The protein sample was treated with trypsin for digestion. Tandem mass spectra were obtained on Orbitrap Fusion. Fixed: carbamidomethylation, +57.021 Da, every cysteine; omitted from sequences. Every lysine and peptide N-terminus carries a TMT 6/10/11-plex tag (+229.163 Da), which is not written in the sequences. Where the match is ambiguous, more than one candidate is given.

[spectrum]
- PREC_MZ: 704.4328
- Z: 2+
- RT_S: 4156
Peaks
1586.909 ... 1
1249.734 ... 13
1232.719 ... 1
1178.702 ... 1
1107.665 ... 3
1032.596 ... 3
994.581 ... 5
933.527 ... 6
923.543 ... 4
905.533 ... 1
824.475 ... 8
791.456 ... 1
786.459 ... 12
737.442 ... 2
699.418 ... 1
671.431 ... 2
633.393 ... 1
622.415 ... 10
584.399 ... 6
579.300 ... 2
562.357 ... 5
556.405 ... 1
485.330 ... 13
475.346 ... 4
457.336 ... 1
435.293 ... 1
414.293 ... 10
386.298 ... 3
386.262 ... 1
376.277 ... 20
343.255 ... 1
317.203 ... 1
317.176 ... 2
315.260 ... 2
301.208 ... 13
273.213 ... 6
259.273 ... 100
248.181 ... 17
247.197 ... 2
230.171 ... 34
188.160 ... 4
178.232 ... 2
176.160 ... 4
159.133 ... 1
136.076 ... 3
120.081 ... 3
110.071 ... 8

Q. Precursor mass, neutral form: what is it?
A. Take the m/z, subtract 1.00728, multiply what remains by 2, and you get 1406.851 Da.

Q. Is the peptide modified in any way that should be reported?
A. No, nothing to report.

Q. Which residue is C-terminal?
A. K, that is, lysine.

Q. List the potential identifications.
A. AIAVSDFVK [0.99]

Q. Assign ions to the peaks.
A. 376.28 y1, 475.35 y2, 622.42 y3, 737.44 y4, 824.48 y5, 923.54 y6, 994.58 y7, 1107.67 y8, 301.21 b1, 414.29 b2, 485.33 b3, 584.40 b4, 671.43 b5, 786.46 b6, 933.53 b7, 1032.60 b8, 905.53 y6-H2O, 273.21 a1, 386.30 a2, 457.34 a3, 556.41 a4, 120.08 Imm-F, 230.17 whole tag

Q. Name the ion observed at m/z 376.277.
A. At m/z 376.277 the ion is y1, which denotes the last residue (K), charge 1+.

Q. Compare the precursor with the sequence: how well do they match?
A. The expected m/z is 704.4342, making the error -2.0 ppm.

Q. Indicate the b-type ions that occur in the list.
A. b1, b2, b3, b4, b5, b6, b7 and b8.

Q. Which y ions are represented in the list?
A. y1, y2, y3, y4, y5, y6, y7 and y8.